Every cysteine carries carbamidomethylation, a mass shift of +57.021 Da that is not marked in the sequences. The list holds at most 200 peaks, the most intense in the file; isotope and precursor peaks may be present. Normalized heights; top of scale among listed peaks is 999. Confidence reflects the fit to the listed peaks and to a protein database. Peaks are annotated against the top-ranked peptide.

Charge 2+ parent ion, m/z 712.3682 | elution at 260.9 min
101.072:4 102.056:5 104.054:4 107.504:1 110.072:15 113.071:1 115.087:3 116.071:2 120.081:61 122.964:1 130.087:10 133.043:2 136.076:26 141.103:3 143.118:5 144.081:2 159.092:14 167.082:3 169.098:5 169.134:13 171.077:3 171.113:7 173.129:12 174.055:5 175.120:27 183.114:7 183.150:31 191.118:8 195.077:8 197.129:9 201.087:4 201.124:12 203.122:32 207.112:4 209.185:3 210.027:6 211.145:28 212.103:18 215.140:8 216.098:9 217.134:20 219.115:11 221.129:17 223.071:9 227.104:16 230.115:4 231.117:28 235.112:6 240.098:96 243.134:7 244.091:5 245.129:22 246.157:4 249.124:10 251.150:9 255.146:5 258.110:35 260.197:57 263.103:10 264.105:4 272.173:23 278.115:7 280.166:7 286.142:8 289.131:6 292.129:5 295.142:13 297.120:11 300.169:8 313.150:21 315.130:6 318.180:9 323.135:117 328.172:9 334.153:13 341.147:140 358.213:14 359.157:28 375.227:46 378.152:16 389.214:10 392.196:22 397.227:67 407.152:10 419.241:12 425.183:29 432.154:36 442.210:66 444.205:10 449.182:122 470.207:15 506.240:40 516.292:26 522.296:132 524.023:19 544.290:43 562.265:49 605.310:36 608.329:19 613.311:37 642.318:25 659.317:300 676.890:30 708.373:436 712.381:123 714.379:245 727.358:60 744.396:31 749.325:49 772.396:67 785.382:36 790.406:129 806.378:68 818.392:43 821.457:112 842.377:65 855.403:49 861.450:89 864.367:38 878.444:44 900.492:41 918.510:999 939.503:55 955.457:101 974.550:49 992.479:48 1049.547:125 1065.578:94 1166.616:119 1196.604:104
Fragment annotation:
ion	m/z
y2 +LK	260.197
y3 +D	375.227
y4 +F	522.296
y5 +W	708.373
y6 +I	821.457
y7 +P	918.510
y8 +F	1065.578
b2 +EQ	258.110
b3 +T	359.157
y1-NH3	130.087
y7-H2O	900.492
b2-H2O	240.098
b3-H2O	341.147
a1	102.056
a2	230.115
int(PI-CO)	183.150
int(PI)	211.145
int(FP-CO)	217.134
int(TF-CO)	221.129
int(FP)	245.129
int(TF)	249.124
int(FD)	263.103
int(IW)	300.169
int(WF)	334.153
int(FPI)	358.213
int(PIW)	397.227
int(WFD)	449.182
int(FPIW)	544.290
int(IWFD)	562.265
int(PIWFD)	659.317
immonium Q	101.072
immonium F	120.081
immonium W	159.092
int(FD)+i	264.105
Sequence: EQTFPIWFDLK - 0.99
Formula: C70H98N14O18
Monoisotopic mass: 1422.7184 Da
Precursor mass error: +2.5 ppm
Cleavages seen: 8 of 10
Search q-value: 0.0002
Precursor neutral mass: 1422.722 Da

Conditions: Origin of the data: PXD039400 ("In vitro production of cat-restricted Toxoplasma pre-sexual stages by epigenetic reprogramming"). The study covers Homo sapiens and Toxoplasma gondii RH. Sample conditions: strain: RH AP2XII-1 mAID / AP2XI-2 mAID; material: infected human foreskin fibroblast cells; genotype: AP2XII-1 and AP2XI-2 conditional double knockdown (auxin-inducible degron); treatment: indole-3-acetic acid (AP2 depletion); time: 48 h; medium: DMEM with 10% fetal bovine serum. Proteins were digested with trypsin. The data come from Q Exactive HF.